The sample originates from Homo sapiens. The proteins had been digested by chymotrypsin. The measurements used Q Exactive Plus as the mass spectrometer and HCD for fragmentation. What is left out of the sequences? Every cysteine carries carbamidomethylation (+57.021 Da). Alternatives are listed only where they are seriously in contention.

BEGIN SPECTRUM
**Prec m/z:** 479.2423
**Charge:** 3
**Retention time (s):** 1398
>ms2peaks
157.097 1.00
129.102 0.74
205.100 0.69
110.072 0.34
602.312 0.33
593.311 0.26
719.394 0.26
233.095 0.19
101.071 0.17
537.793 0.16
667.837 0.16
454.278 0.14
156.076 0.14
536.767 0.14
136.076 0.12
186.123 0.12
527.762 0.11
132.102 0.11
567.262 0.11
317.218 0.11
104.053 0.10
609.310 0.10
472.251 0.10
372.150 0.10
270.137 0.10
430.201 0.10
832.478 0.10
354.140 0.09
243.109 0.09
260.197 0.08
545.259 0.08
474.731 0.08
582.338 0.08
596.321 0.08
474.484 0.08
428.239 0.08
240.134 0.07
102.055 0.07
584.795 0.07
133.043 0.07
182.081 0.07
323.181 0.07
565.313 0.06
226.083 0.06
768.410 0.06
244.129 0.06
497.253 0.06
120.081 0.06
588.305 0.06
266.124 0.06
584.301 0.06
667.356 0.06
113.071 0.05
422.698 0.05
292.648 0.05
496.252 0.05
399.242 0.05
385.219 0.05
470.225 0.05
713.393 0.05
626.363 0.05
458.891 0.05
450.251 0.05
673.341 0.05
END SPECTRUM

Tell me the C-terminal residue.
That is leucine or isoleucine (L/I).

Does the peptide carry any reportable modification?
The answer is no.

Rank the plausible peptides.
TMENQIHQHGKL, 0.99

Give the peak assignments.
{"101.071": "imm Q", "102.055": "imm E", "104.053": "imm M", "110.072": "imm H", "132.102": "y1", "205.100": "a2", "233.095": "b2", "260.197": "y2", "317.218": "y3", "323.181": "int HGK", "354.140": "int ENQ-H2O", "372.150": "int ENQ", "454.278": "y4", "537.793": "y9++", "565.313": "y5-NH3", "582.338": "y5", "593.311": "y10-H2O++", "602.312": "y10++", "667.837": "y11++", "719.394": "y6", "832.478": "y7"}

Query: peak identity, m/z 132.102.
The peak at m/z 132.102 comes from y1, that is, the last residue (L), charge 1+.

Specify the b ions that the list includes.
b2.

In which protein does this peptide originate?
Synaptic vesicle glycoprotein 2B (SV2B, Q7L1I2), residues 443 to 454.